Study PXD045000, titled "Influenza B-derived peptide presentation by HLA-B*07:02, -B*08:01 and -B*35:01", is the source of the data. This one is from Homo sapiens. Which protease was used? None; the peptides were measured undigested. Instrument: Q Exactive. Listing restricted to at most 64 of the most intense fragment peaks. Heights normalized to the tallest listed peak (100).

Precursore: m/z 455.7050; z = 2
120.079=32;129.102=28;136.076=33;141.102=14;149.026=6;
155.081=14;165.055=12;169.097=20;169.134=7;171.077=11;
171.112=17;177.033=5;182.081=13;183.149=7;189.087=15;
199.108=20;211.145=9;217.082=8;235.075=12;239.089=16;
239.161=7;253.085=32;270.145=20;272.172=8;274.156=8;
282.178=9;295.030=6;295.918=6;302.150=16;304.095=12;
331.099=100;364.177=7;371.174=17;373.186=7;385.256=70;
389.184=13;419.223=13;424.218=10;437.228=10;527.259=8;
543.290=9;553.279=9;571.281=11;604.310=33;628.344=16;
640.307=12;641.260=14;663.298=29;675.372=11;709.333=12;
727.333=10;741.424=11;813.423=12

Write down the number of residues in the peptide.
9 residues.

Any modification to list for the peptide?
Yes. Mods: oxidation on M9.

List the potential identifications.
TPAPGFSSM(ox)
Confidence: 99%

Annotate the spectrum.
120.079 → imm(F)
253.085 → y2
270.145 → b3
199.108 → b2
171.112 → a2
302.150 → PGF internal
189.087 → y2-CH4SO
641.260 → y6
389.184 → PGFS internal
235.075 → y2-H2O
640.307 → b7-H2O
424.218 → b5
727.333 → b8-H2O
553.279 → b6-H2O
373.186 → APGF internal

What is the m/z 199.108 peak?
The ion observed at m/z 199.108 is b2. It represents the first 2 residues (TP), charge 1+.

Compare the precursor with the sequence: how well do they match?
With a calculated m/z of 455.7024, the error comes to +5.7 ppm.

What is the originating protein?
Helicase MOV-10 (MOV10, Q9HCE1), residues 49 to 57.

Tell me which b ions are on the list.
b2, b3 and b5.